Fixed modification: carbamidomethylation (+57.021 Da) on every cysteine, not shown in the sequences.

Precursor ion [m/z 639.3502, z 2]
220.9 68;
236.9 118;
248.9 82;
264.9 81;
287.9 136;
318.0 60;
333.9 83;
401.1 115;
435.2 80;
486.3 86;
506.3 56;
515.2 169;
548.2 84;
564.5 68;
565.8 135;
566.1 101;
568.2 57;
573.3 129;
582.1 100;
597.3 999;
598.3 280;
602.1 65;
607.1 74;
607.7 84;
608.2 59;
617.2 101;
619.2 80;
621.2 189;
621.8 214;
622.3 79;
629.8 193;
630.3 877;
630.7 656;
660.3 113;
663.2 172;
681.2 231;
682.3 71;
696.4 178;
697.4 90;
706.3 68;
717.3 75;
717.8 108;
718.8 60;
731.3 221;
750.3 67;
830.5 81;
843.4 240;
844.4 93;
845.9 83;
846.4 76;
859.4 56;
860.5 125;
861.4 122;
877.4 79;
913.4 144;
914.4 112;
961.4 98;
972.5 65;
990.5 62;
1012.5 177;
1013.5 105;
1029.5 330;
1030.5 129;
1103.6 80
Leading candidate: FTGEM[Oxidation]VPVIIR (prob. 99%)
Mods: oxidation on M5
Calculated mass: 1276.6849 Da
Bond coverage: 8 of 10
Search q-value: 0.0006
Order not shown by the fragments: G3-E4, P7-V8
Annotation: a2 (220.9), b2 (248.9), y3 (401.1), b4 (435.2), y9-H2O^2+ (506.3), y9^2+ (515.2), y10^2+ (565.8), b5 (582.1), y5 (597.3), y5 13C (598.3), precursor-H2O^2+ (630.3), b6-H2O (663.2), b6 (681.2), b6 13C (682.3), y6 (696.4), y6 13C (697.4), a7 (750.3), y7 (843.4), y7 13C (844.4), b8-H2O (859.4), b8 (877.4), b9 (990.5), y9 (1029.5), y9 13C (1030.5), b10 (1103.6)

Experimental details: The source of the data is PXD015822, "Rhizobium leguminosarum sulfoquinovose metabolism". Origin (species): Rhizobium cf. leguminosarum. Conditions of this sample: material: whole cell lysate; treatment: sulfoquinovose. Enzymatic digestion was performed using trypsin. Measured on LTQ Orbitrap Elite (CID). The fragment scans are low resolution (about ±0.5 m/z).